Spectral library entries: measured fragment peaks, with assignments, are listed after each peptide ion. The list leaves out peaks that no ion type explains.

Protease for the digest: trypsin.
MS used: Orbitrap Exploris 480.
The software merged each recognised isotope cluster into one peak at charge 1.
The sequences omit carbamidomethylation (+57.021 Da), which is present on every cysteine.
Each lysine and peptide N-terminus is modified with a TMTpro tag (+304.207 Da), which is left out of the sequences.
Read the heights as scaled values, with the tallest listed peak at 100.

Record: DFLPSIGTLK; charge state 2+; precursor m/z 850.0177
[
185.092|5 "int PS"
305.214|10 "tag ion"
420.240|56 "b_1"
451.318|40 "y_1"
456.244|2 "int PSIGT"
539.314|18 "a_2"
564.401|16 "y_2"
567.308|72 "b_2"
652.398|28 "a_3"
665.450|10 "y_3"
680.392|92 "b_3"
704.461|3 "y_4-H2O"
722.472|39 "y_4"
777.444|4 "b_4"
835.555|13 "y_5"
841.008|6 "prec-H2O 2+"
846.467|4 "b_5-H2O"
864.480|15 "b_5"
922.587|10 "y_6"
949.565|6 "a_6"
959.550|7 "b_6-H2O"
977.561|11 "b_6"
1019.639|100 "y_7"
1117.620|3 "b_8-H2O"
1132.723|8 "y_8"
1135.630|7 "b_8"
1248.712|6 "b_9"
1279.791|8 "y_9"
]
Probability: 99%

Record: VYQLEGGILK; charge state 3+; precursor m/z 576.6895
[
136.075|38 "immonium Y"
305.214|21 "tag ion"
376.287|5 "a_1"
404.282|43 "b_1"
451.319|98 "y_1"
452.280|3 "y_6-NH3 2+"
539.351|7 "a_2"
564.402|78 "y_2"
567.344|53 "b_2"
695.403|100 "b_3"
734.510|4 "y_4"
791.529|6 "y_5"
808.487|22 "b_4"
937.527|8 "b_5"
1051.573|26 "b_7"
]
Probability: 99%

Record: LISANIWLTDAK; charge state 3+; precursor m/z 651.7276
[
159.092|100 "immonium W"
273.119|4 "int SAN"
305.214|6 "tag ion"
418.299|16 "b_1"
451.320|22 "y_1"
522.357|29 "y_2"
531.382|12 "b_2"
618.414|12 "b_3"
637.382|10 "y_3"
689.451|19 "b_4"
738.431|30 "y_4"
775.498|4 "a_5"
803.494|90 "b_5"
851.511|10 "y_5"
916.577|37 "b_6"
]
Probability: 99%

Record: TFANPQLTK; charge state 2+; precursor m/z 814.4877
[
226.118|9 "int PQ"
305.214|21 "tag ion"
406.261|28 "b_1"
451.319|33 "y_1"
552.367|28 "y_2"
553.330|20 "b_2"
596.371|7 "a_3"
624.366|36 "b_3"
665.450|28 "y_3"
710.414|18 "a_4"
738.409|100 "b_4"
890.560|72 "y_5"
963.520|22 "b_6"
1004.602|12 "y_6"
1627.958|62 "prec"
]
Probability: 99%